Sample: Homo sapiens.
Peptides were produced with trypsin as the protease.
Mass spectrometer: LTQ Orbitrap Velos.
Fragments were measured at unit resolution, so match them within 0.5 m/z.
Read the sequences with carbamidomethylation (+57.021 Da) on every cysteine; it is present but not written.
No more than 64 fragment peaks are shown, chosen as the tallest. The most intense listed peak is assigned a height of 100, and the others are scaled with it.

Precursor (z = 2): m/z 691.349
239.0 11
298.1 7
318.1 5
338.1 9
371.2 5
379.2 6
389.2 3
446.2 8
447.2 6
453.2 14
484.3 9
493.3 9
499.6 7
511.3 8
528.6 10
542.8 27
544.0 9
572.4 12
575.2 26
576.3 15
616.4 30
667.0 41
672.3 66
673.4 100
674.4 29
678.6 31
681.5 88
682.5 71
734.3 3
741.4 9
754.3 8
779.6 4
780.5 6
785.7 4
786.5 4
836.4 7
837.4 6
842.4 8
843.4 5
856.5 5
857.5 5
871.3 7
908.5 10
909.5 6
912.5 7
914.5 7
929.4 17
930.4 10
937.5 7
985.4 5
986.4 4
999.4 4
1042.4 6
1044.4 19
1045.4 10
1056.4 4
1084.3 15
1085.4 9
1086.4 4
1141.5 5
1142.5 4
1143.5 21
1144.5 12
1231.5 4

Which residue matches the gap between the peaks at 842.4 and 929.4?
Gap: 87.0 | Match: serine (S) | Residue mass: 87.0

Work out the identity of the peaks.
298.1: y2+, 511.3: y4+, 842.4: y7+, 929.4: y8+, 1044.4: y9+, 1143.5: y10+, 572.4: y10++, 239.0: b2+, 338.1: b3+, 453.2: b4+, 734.3: b7+, 871.3: b8+, 985.4: b9+, 1084.3: b10+, 542.8: b10++, 1231.5: b11+, 616.4: b11++, 379.2: y3-H2O+, 1056.4: a10+, 493.3: y4-H2O+ or b9++, 930.4: y8+ 13C, 986.4: b9+ 13C, 1045.4: y9+ 13C, 1085.4: b10+ 13C, 1144.5: y10+ 13C

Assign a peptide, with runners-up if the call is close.
THVDSHGHNVFK[Label:2H(4)]
Conf.: very high, 99%

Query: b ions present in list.
b2, b3, b4, b7, b8, b9, b10 and b11.

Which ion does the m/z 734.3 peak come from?
At m/z 734.3 the ion is b7+, which denotes the first 7 residues (THVDSHG), charge 1+.